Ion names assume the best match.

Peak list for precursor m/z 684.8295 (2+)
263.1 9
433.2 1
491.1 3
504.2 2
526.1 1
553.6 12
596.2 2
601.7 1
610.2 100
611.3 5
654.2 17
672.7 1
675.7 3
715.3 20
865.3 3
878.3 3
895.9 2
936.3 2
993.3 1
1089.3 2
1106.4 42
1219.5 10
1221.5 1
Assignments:
| m/z | ion |
|---|---|
| 936.3 | y(6) |
| 1106.4 | y(8) +GI |
| 553.6 | y(8)++ |
| 1221.5 | y(9) +D |
| 263.1 | b(2) +M[Oxidation]D |
| 1089.3 | y(8)-NH3 |
| 675.7 | parent-H2O++ |
Sequences that fit:
* M[Oxidation]DGIRWHYFK 0.90
Modifications: oxidation on M1
Monoisotopic mass: 1367.6445 Da
Precursor error: -0.0 ppm
Share of listed intensity explained: 29%
Bonds covered: 3 of 9
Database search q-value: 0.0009
Taxon: Homo sapiens
Precursor neutral mass: 1367.644 Da

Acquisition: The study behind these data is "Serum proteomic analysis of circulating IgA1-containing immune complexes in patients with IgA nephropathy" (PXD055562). The sample under study is from Homo sapiens. Sample details: material: blood serum; extract: IgA1 immune complex fraction. Enzyme used for proteolysis: trypsin. These spectra were measured on LTQ Orbitrap Velos. Fragment tolerance: 0.5 m/z.